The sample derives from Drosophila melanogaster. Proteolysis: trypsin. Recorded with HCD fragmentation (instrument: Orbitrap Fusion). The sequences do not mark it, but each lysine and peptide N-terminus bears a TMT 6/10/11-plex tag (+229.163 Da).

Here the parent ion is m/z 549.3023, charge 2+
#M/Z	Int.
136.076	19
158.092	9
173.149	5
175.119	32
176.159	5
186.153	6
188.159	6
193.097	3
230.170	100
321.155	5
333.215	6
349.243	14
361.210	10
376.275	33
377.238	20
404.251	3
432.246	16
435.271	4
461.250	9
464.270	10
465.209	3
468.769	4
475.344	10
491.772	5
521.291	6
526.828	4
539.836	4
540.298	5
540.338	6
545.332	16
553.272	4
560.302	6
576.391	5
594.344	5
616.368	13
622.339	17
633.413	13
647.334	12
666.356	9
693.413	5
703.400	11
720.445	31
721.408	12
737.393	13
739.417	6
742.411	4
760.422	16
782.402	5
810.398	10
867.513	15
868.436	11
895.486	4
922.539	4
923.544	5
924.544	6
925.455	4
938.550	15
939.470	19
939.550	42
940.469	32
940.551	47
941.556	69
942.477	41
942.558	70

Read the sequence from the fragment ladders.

The precursor at m/z 549.3023, charge 2+, has a neutral mass of 1096.590 Da.

y series, reading in from the C-terminus, initial value water plus a proton (19.018):
y1 175.119: +156.101 = R
y(n) 553.272: +378.153 = a gap that this step does not resolve
y(n) 666.356: +113.084 = L/I
y(n) 737.393: +71.037 = A
What is left from the last y ion to MH+: 360.20 = M with the terminal +229.16

In the b series, reading runs from the N-terminus and begins at a proton (1.007):
b1 361.210: +360.203 = M with the terminal +229.16
b2 432.246: +71.036 = A
b3 545.332: +113.086 = L/I
b4 616.368: +71.036 = A
b5 703.400: +87.032 = S
b6 760.422: +57.022 = G
Difference between MH+ less water and the last b ion: 319.16 = a gap that fits R + Y (order open)

Across the two ladders, b 760.422 to the complement of y 175.119: 163.06 = Y

MALASGYR matches; calculated mass 1096.590 Da. Telling L from I takes more than these masses.

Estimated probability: 99%
Matched peaks: 136.076 [imm(Y)]; 158.092 [y1-17]; 175.119 [y1]; 230.170 [cleaved tag]; 321.155 [y2-17]; 333.215 [a1]; 361.210 [b1]; 404.251 [a2]; 432.246 [b2]; 465.209 [y4-17]; 540.298 [parent-18^2+]; 545.332 [b3]; 553.272 [y5]; 616.368 [b4]; 666.356 [y6]; 703.400 [b5]; 737.393 [y7]; 742.411 [b6-18]; 760.422 [b6]